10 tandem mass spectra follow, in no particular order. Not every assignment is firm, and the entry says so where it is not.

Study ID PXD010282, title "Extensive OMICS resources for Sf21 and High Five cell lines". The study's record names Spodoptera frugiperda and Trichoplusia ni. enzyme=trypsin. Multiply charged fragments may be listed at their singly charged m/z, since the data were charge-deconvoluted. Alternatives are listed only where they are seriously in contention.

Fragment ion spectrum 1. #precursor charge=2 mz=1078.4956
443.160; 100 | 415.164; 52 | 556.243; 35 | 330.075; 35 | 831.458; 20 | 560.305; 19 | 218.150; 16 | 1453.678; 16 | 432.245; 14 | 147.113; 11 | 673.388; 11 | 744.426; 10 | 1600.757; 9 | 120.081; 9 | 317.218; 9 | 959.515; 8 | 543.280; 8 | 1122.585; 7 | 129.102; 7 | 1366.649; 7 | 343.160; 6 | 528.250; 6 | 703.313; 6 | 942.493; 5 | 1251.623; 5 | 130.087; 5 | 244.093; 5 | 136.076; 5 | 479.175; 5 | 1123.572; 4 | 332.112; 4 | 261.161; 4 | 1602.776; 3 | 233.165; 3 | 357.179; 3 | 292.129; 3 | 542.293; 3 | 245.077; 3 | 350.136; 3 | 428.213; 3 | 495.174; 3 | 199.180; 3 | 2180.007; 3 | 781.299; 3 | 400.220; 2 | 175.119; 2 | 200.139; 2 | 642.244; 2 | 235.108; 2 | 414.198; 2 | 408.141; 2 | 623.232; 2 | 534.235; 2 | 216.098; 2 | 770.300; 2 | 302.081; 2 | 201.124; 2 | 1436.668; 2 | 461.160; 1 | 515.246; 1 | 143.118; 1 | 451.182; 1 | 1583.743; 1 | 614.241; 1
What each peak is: y1 147.113 | y2 218.150 | y3 317.218 | y4 432.245 | y5 560.305 | y6 673.388 | y7 744.426 | y8 831.458 | y9 959.515 | y10 1122.585 | y11 1251.623 | y12 1366.649 | y13 1453.678 | y14 1600.757 | b3 330.075 | b4 443.160 | b5 556.243 | b6 703.313 | y1-H2O 129.102 | y1-NH3 130.087 | y2-H2O 200.139 | y2-NH3 201.124 | y5-H2O 542.293 | y5-NH3 543.280 | y9-NH3 942.493 | a3 302.081 | a4 415.164 | a5 528.250 | int(QS) 216.098 | int(IF-CO) 233.165 | int(FS) 235.108 | int(QD) 244.093 | int(DE) 245.077 | int(IF) 261.161 | int(YQ) 292.129 | int(QDV) 343.160 | int(FSD) 350.136 | int(IQD) 357.179 | int(QSAI) 400.220 | int(DEY) 408.141 | int(QDVA) 414.198 | int(AIQD) 428.213 | int(FSDE) 479.175 | int(SDEY) 495.174 | imm. F 120.081 | imm. Y 136.076
Putative IDs:
1. C(+39.99)DALIFSDEYQSAIQDVAK (prob. 70%)
Neutral mass: 2154.977 Da

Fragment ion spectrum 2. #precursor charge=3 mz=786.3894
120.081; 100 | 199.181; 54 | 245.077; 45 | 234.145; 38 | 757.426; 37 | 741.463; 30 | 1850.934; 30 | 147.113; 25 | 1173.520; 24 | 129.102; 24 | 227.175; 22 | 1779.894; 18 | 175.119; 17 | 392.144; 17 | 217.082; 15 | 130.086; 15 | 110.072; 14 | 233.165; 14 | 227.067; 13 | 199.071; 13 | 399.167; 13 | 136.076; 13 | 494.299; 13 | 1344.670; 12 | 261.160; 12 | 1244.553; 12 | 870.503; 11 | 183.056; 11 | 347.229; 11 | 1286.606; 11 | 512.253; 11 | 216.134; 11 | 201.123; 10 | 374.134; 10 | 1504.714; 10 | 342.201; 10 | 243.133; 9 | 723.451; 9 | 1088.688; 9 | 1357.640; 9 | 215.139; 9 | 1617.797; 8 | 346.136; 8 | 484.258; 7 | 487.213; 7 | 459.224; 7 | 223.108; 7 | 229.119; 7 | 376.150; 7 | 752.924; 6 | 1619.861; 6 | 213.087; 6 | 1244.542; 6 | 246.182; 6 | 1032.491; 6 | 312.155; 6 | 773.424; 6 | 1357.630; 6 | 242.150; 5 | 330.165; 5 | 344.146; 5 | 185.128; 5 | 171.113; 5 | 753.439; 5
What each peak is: y1 147.113 | y2 234.145 | y3 347.229 | y4 494.299 | y13++ 752.924 | y14 1619.861 | y15 1779.894 | y16 1850.934 | b2 245.077 | b3 392.144 | y1-H2O 129.102 | y1-NH3 130.086 | y2-H2O 216.134 | b2-H2O 227.067 | b3-H2O 374.134 | a2 217.082 | int(LA) 185.128 | int(II-CO) 199.181 | int(IS) 201.123 | int(II) 227.175 | int(FL-CO) 233.165 | int(FL) 261.160 | imm. F 120.081
Putative IDs:
1. EDFLAC(+57.02)DSSEDRPIIIFISK with an M+2 precursor (prob. 99%)
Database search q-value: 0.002 | Neutral mass: 2356.146 Da (M+2 peak)

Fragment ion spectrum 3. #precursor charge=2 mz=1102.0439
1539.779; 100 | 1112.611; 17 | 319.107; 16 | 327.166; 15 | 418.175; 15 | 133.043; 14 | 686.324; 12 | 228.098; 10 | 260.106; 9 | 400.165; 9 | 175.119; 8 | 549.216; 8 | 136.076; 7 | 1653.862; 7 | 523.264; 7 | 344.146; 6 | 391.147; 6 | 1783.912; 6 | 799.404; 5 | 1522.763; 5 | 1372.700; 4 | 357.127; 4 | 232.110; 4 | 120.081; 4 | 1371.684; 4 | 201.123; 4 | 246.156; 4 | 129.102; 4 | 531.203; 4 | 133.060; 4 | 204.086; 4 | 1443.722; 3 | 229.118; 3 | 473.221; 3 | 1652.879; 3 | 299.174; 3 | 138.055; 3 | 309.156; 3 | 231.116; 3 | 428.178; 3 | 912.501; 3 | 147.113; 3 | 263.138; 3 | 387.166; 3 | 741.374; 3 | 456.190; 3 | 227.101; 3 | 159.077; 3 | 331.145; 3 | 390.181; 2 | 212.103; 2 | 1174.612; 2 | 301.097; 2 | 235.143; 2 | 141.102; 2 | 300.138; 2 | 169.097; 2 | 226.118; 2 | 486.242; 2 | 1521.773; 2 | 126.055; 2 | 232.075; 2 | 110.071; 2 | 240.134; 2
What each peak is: y1 175.119 | y5 523.264 | y6 686.324 | y7 799.404 | y8 912.501 | y10 1112.611 | y13 1371.684 | y15 1539.779 | y16 1652.879 | y17 1783.912 | b2 159.077 | b3 319.107 | b4 418.175 | b5 549.216 | y15-H2O 1521.773 | y15-NH3 1522.763 | b3-H2O 301.097 | b4-H2O 400.165 | b5-H2O 531.203 | a4 390.181 | int(PA-CO) 141.102 | int(PA) 169.097 | int(SL) 201.123 | int(PAG) 226.118 | int(VM) 231.116 | int(AC(+57.02)) 232.075 | int(C(+57.02)V-CO) 232.110 | int(C(+57.02)V) 260.106 | int(AC(+57.02)V) 331.145 | int(C(+57.02)VM) 391.147 | int(PAGSD) 428.178 | imm. F 120.081 | imm. C(cam) 133.043 | imm. Y 136.076
Putative IDs:
1. SAC(+57.02)VMLPAGSDSLLIYGGFSR with an M+2 precursor (prob. 99%)
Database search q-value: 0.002 | Neutral mass: 2202.073 Da (M+2 peak)

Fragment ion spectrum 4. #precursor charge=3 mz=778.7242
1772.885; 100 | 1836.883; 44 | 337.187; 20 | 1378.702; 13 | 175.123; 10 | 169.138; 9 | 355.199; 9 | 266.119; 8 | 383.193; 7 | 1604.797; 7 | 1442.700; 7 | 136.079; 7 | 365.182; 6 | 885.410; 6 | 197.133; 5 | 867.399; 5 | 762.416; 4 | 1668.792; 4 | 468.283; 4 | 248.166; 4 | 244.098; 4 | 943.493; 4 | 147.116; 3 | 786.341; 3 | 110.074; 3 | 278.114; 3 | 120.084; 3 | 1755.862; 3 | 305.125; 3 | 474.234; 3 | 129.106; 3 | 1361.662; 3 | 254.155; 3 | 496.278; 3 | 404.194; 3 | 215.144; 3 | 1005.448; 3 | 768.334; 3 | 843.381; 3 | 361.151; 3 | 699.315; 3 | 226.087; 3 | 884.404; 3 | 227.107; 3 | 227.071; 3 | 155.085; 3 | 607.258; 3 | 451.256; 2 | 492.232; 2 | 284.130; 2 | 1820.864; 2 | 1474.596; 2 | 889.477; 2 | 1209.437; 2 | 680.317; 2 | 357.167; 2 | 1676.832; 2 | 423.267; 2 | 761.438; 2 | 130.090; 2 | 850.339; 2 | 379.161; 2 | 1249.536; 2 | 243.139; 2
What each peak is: y13 1442.700 | y15 1668.792 | y17 1836.883 | b3 284.130 | b4 383.193 | b5 496.278 | y9-CH4SO 884.404 | y13-CH4SO 1378.702 | y15-CH4SO 1604.797 | y17-CH4SO 1772.885 | b4-H2O 365.182 | a4 355.199 | a5 468.283 | y9-CH4SO M+1 885.410
Putative IDs:
1. EGPVIPAPEPQLRPPSGM(+15.99)AC(+57.02)GR with an M+2 precursor (prob. 55%)
Neutral mass: 2333.151 Da (M+2 peak)

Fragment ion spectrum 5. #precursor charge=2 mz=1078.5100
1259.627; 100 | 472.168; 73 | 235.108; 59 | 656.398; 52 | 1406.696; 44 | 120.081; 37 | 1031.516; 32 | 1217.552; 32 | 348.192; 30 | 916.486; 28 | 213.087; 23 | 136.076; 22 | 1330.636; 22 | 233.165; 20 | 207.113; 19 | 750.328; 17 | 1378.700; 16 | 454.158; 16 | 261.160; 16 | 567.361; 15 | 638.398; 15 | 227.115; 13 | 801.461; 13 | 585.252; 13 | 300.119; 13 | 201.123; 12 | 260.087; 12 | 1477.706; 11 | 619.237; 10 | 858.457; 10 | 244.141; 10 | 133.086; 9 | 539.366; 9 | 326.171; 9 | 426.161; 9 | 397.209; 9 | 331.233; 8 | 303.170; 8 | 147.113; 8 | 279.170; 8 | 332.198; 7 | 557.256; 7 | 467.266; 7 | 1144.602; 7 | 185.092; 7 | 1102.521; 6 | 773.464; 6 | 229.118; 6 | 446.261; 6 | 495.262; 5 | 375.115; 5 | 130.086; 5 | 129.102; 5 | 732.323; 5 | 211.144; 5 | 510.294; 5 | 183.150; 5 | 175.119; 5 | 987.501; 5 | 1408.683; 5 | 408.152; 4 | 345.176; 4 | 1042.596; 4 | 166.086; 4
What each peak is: y1 166.086 | y2 279.170 | y7 750.328 | b2 244.141 | b5 567.361 | b6 638.398 | b7 801.461 | b8 916.486 | b9 1031.516 | b10 1144.602 | b11 1259.627 | b12 1406.696 | y2-H2O 261.160 | y7-H2O 732.323 | b2-NH3 227.115 | a5 539.366 | a7 773.464 | a12 1378.700 | int(DSG) 260.087 | int(PDS) 300.119 | int(IAY) 348.192 | int(DSGD) 375.115 | int(PDSGD) 472.168 | int(PDSGDI) 585.252 | imm. F 120.081 | imm. Y 136.076
Putative IDs:
1. SRPIIAYN(+0.98)DLDFPDSGDIF (prob. 99%)
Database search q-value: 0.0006 | Protein match: Serrate RNA effector molecule homolog (LOC118279610, A0A9R0DWT5) | Organism: Spodoptera frugiperda | Neutral mass: 2155.005 Da

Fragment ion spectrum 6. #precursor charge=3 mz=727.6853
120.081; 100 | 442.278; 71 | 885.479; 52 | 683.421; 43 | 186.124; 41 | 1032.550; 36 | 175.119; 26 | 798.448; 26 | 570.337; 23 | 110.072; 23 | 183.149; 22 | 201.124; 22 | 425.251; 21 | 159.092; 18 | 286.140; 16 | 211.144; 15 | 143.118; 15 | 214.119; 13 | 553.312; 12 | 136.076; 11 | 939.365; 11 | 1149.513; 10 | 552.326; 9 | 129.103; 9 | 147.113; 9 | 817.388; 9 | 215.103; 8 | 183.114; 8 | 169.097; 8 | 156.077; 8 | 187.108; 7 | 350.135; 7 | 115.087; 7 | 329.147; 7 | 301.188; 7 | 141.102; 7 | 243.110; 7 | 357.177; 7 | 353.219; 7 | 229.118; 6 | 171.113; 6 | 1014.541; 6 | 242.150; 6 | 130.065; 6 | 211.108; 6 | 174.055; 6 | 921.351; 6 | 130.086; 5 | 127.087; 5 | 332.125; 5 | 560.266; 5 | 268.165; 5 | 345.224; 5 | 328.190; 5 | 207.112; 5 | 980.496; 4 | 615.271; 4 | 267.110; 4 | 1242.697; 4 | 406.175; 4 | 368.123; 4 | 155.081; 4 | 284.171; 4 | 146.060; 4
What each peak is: y1 175.119 | y3 345.224 | y4 442.278 | y5 570.337 | y6 683.421 | y7 798.448 | y8 885.479 | y9 1032.550 | y11 1242.697 | b7 939.365 | b9 1149.513 | y4-NH3 425.251 | y5-NH3 553.312 | y9-H2O 1014.541 | b7-H2O 921.351 | int(PG-CO) 127.087 | int(GL-CO) 143.118 | int(PG) 155.081 | int(GL) 171.113 | int(PL-CO) 183.149 | int(DI-CO) 201.124 | int(PL) 211.144 | int(DI) 229.118 | int(IQ) 242.150 | int(EH) 267.110 | int(PGL) 268.165 | int(TSP) 286.140 | int(FSD-H2O) 332.125 | int(FSD) 350.135 | int(DIQ) 357.177 | imm. H 110.072 | imm. F 120.081 | imm. W 159.092
Putative IDs:
1. FW(+3.99)EHM(+15.99)TSPLFSDIQPGLR (prob. 80%)
Neutral mass: 2180.034 Da

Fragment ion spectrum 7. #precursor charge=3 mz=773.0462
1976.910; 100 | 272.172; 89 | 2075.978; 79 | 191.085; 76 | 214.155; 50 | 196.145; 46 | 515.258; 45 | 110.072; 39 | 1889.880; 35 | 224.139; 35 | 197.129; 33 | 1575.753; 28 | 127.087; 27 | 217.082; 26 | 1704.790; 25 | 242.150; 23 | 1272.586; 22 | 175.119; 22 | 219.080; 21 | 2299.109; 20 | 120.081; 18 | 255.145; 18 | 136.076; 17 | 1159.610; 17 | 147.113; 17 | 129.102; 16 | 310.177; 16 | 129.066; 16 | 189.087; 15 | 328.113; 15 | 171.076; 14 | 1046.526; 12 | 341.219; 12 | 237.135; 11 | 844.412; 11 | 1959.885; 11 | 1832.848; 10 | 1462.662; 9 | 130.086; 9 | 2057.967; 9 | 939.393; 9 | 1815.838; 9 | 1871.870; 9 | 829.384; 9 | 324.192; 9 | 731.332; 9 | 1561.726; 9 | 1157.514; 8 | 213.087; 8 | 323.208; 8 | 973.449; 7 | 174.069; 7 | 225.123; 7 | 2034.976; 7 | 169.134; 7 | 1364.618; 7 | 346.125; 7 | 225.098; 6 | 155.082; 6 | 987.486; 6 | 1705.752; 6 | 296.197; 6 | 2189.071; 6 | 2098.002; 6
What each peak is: y1 175.119 | y2 272.172 | y4 515.258 | y6 731.332 | y7 844.412 | y10 1272.586 | y12 1575.753 | y13 1704.790 | y14 1832.848 | y15 1889.880 | y16 1976.910 | y17 2075.978 | y18 2189.071 | b2 242.150 | b3 341.219 | y2-NH3 255.145 | y9-H2O 1157.514 | y14-NH3 1815.838 | y15-H2O 1871.870 | y16-NH3 1959.885 | y17-H2O 2057.967 | b2-H2O 224.139 | b2-NH3 225.123 | b3-H2O 323.208 | b3-NH3 324.192 | a2 214.155 | int(TD-CO) 189.087 | int(TD) 217.082 | imm. F 120.081
Putative IDs:
1. QLVSGQEFRPW(+15.99)ELTDNEPR (prob. 70%)
Neutral mass: 2316.117 Da

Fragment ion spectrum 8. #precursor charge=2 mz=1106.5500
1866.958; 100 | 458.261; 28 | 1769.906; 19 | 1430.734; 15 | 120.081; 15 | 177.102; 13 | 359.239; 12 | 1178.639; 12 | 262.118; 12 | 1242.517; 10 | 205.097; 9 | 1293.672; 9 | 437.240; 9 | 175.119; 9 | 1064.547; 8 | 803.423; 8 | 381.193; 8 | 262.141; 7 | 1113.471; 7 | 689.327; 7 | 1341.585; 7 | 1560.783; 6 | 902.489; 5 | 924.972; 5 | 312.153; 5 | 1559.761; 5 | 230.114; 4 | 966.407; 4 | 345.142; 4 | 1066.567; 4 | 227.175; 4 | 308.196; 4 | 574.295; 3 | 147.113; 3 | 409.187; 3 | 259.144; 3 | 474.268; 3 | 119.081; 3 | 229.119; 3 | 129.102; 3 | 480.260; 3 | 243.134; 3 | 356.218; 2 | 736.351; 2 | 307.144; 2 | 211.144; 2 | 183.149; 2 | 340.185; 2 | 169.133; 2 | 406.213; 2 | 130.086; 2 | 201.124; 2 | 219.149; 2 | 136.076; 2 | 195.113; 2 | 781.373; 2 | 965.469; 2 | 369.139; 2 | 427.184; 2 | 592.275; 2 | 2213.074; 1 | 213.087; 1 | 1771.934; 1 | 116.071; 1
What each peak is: y1 175.119 | y3 359.239 | y4 474.268 | y7 803.423 | y8 902.489 | y10 1178.639 | y11 1293.672 | y12 1430.734 | y13 1559.761 | y15 1769.906 | y16 1866.958 | b2 230.114 | b3 345.142 | b7 781.373 | y16-H2O++ 924.972 | b2-NH3 213.087 | int(PI-CO) 183.149 | int(PP) 195.113 | int(SL) 201.124 | int(PI) 211.144 | int(DL) 229.119 | int(IE) 243.134 | int(PPI) 308.196 | int(PIE) 340.185 | int(PPIE) 437.240 | int(PPIEH) 574.295 | int(PIEHD) 592.275 | int(PPIEHD) 689.327 | imm. Y 136.076
Putative IDs:
1. TQDPPIEHDLYVSLEDIAR with an M+1 precursor (prob. 99%)
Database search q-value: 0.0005 | Neutral mass: 2211.085 Da (M+1 peak)

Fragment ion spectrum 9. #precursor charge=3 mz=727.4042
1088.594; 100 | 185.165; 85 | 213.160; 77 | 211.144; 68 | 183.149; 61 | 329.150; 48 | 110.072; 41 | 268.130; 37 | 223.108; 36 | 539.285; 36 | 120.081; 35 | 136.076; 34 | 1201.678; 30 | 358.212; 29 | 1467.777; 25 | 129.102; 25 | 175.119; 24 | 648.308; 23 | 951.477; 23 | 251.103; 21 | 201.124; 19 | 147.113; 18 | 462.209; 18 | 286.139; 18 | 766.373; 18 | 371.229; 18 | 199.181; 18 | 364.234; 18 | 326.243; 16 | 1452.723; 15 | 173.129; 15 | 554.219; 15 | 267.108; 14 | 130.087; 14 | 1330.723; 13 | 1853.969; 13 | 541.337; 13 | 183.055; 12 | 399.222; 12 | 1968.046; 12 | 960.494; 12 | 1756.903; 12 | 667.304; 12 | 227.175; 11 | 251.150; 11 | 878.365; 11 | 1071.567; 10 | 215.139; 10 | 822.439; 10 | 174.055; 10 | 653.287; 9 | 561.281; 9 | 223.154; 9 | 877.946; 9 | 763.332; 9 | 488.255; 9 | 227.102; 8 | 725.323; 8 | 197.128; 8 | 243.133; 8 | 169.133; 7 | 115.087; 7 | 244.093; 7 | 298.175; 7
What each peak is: y1 147.113 | y5 541.337 | y9 1088.594 | y10 1201.678 | y11 1330.723 | y12 1467.777 | y15++ 877.946 | y16 1853.969 | b2 213.160 | b3 326.243 | y1-H2O 129.102 | y1-NH3 130.087 | y9-NH3 1071.567 | a2 185.165 | int(PLS) 298.175 | int(LVGT) 371.229 | imm. H 110.072 | imm. Y 136.076
Putative IDs:
1. VLLVGTEHELPYMRPPLSK with an M+1 precursor (prob. 99%)
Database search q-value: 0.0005 | Neutral mass: 2179.191 Da (M+1 peak)

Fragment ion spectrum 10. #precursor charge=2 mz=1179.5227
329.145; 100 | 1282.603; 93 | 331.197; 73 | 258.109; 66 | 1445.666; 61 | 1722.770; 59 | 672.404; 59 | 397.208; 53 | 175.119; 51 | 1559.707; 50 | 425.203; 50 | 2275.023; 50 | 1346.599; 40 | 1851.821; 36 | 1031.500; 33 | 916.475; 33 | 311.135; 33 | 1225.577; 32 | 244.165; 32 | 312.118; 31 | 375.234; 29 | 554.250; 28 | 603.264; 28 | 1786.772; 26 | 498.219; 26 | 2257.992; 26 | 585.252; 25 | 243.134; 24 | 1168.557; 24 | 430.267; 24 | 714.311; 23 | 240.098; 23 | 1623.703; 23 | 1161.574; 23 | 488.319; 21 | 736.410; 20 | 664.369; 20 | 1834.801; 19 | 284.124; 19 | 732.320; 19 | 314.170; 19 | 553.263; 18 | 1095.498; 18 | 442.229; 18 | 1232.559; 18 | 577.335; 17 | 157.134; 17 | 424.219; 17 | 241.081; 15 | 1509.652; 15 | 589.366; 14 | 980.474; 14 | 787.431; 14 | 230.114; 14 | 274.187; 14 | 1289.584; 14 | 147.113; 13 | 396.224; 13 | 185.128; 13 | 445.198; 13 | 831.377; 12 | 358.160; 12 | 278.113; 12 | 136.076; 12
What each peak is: y1 175.119 | y2 274.187 | y3 375.234 | y4 488.319 | y5 589.366 | y8 980.474 | y9 1095.498 | y10 1232.559 | y11 1289.584 | y12 1346.599 | y13 1509.652 | y14 1623.703 | y15 1786.772 | b2 258.109 | b3 329.145 | b4 442.229 | y6-CH4SO 672.404 | y7-CH4SO 787.431 | y8-CH4SO 916.475 | y9-CH4SO 1031.500 | y10-CH4SO 1168.557 | y11-CH4SO 1225.577 | y12-CH4SO 1282.603 | y13-CH4SO 1445.666 | y14-CH4SO 1559.707 | y15-CH4SO 1722.770 | y16-CH4SO 1851.821 | b2-H2O 240.098 | b2-NH3 241.081 | b3-H2O 311.135 | b3-NH3 312.118 | b4-H2O 424.219 | b4-NH3 425.203 | b5-H2O 553.263 | b5-NH3 554.250 | a2 230.114 | int(YGG) 278.113 | int(EAI) 314.170 | imm. Y 136.076
Putative IDs:
1. QEAIEYNYGGHDEDM(+15.99)TLTVR with an M+1 precursor (prob. 99%)
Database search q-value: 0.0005 | Protein match: Ubiquitin carboxyl-terminal hydrolase 7 (LOC126912510, A0A9R0F3U9) | Organism: Spodoptera frugiperda | Neutral mass: 2357.031 Da (M+1 peak)